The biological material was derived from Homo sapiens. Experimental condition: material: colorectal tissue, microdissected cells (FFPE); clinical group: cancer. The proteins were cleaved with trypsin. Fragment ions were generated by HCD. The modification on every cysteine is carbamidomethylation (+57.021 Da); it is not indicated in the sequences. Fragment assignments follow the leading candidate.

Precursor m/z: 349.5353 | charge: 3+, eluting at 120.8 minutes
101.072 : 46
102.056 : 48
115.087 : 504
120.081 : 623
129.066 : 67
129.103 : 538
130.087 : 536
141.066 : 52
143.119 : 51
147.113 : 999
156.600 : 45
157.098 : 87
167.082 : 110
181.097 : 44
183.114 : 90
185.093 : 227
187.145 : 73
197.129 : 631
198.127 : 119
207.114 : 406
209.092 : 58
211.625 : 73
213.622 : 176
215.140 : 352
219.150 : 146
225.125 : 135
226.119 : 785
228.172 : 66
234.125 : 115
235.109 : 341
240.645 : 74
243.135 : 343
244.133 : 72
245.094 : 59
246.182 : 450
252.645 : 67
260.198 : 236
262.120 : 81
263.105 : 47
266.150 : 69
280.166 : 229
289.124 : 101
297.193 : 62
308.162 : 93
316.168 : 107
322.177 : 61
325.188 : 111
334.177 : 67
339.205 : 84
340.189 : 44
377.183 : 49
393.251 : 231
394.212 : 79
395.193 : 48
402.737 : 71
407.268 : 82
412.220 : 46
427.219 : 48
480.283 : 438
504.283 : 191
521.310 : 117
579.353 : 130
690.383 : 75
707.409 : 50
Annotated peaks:
ion	m/z
y1	147.11
y2	246.18
y3	393.25
y3++	197.13
y4	480.28
y4++	240.65
y5	579.35
y6	707.41
y7++	402.74
b2	243.14
b3	340.19
y1-H2O	129.10
y1-NH3	130.09
y2-H2O	228.17
y6-NH3	690.38
b2-H2O	225.13
b3-H2O	322.18
a1	102.06
a2	215.14
int. PQ-CO	198.13
int. SF-CO	207.11
int. PQ	226.12
int. SF	235.11
int. VSF-H2O	316.17
int. PQV	325.19
int. VSF	334.18
int. LPQ	339.21
int. PQVS	412.22
imm. Q	101.07
imm. F	120.08
Possible peptides:
1. ELPQVSFVK 99%
Modifications: none
Calculated monoisotopic mass: 1045.5808 Da
Error: +3.1 ppm
Protein's organism: Homo sapiens
Precursor neutral mass: 1045.584 Da
Residues whose order the peaks leave open: E1-L2